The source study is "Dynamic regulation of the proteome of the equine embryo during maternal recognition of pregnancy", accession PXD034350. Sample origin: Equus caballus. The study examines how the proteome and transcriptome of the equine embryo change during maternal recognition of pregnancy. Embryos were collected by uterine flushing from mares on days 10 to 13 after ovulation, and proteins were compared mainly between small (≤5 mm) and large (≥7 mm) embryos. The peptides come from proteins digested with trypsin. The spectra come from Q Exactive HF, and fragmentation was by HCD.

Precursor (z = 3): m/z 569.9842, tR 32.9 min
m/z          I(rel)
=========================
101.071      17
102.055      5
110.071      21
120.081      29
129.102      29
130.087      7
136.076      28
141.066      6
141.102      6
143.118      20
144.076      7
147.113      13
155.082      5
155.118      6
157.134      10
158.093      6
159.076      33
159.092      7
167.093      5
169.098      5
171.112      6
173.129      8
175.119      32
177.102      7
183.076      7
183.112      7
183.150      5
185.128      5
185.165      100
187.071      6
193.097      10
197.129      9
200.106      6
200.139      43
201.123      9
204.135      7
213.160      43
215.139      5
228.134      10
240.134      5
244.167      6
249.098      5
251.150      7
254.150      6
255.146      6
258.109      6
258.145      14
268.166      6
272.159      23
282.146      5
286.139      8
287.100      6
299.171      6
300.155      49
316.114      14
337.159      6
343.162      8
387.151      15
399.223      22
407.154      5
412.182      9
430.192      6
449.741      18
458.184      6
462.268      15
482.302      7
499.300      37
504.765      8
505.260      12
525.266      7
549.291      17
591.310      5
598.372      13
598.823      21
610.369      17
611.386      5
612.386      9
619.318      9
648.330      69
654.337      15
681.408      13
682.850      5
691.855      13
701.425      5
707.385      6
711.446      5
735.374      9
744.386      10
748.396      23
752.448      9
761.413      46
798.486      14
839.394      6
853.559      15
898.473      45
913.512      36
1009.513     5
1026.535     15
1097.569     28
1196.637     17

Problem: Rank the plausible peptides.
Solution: LVLE[+57.0215]VAQHLGESTVR (probable, 90%)

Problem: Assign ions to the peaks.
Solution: 185.17: a(2)+, 648.33: y(6)+, 300.16: internal LGE, 761.41: y(7)+, 898.47: y(8)+, 213.16: b(2)+, 175.12: y(1)+, 1097.57: y(10)+, 748.40: y(13)++, 399.22: internal VLE[+57.0215], 110.07: immonium H, 598.82: y(11)++, 449.74: y(8)++, 549.29: y(10)++, 1196.64: y(11)+, 101.07: immonium Q, 462.27: y(4)+, 1026.54: y(9)+, 691.86: y(12)++, 505.26: y(9)-NH3++, 744.39: y(7)-NH3+, 504.77: y(9)-H2O++, 299.17: internal VAQ, 158.09: y(1)-NH3+, 591.31: y(5)+, 102.06: immonium E, 282.15: internal LGE-H2O, 682.85: y(12)-H2O++, 1009.51: y(9)-NH3+